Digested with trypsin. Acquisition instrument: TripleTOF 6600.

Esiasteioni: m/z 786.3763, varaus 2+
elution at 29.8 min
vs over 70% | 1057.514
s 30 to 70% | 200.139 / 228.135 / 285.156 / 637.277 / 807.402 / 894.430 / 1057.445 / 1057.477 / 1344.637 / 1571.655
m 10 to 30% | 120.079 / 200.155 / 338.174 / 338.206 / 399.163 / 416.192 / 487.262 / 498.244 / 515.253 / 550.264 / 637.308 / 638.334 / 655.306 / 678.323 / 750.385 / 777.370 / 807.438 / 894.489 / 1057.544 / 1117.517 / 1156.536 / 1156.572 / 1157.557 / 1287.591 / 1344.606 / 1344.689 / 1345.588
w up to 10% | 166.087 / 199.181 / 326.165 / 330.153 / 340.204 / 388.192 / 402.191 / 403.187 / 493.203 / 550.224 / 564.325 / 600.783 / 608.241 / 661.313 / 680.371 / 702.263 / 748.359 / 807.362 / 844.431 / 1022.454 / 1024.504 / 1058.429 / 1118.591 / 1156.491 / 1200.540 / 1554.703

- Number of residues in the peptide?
  14 residues.

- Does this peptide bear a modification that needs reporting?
  Modifications to report: none.

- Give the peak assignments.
  200.139 (a2+) | 228.135 (b2+) | 285.156 (b3+) | 399.163 (b4-NH3+) | 416.192 (b4+) | 498.244 (b5-NH3+) | 550.264 (y4+) | 661.313 (b6-NH3+) | 678.323 (b6+) | 750.385 (y6+) | 777.370 (precursor-H2O++) | 807.402 (y7+) | 894.430 (y8+) | 1057.477 (y9+) | 1156.572 (y10+) | 1287.591 (y11+) | 1344.637 (y12+)

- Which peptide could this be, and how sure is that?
  NIGMVYSGLSPDYR
ID confidence: high, 99%